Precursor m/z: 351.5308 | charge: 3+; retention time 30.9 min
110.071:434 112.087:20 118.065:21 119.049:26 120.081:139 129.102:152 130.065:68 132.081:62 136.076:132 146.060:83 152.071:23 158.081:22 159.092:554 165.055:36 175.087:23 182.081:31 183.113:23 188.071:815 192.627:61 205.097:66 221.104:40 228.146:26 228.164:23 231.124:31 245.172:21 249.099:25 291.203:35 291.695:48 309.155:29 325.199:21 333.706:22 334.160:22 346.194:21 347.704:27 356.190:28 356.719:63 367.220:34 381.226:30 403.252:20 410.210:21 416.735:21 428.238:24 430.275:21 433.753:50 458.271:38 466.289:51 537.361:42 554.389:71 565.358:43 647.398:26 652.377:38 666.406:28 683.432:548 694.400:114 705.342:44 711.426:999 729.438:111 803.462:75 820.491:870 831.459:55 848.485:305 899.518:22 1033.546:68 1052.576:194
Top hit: RARVVEHW
Assignment confidence: 98%
Chemical formula: C47H73N17O11 | Error: +2.9 ppm | Matched intensity: 61% | Bonds covered: 5 of 7 | Measured neutral mass: 1051.571 Da
Assignments:
| m/z | ion |
|---|---|
| 711.426 | b6+ |
| 820.491 | a7+ |
| 159.092 | Imm-W |
| 683.432 | a6+ |
| 110.071 | Imm-H |
| 848.485 | b7+ |
| 1052.576 | prec+ |
| 694.400 | b6-NH3+ |
| 205.097 | y1+ |
| 192.627 | b3++ |
| 831.459 | b7-NH3+ |
| 466.289 | b4-NH3+ |
| 291.695 | b5++ |
| 565.358 | b5-NH3+ |
| 367.220 | b3-NH3+ |
| 347.704 | b6-NH3++ |
| 228.146 | b2+ |
| 112.087 | Imm-R-NH3 |

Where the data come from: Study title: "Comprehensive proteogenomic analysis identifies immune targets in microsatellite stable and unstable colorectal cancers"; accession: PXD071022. The sample was obtained from Homo sapiens. The sample: material: primary tumor tissue (colon); clinical group: colorectal adenocarcinoma; extract: HLA class I peptides (W6/32 immunoprecipitation). Enzyme: none (no digestion step). Which instrument? Orbitrap Ascend.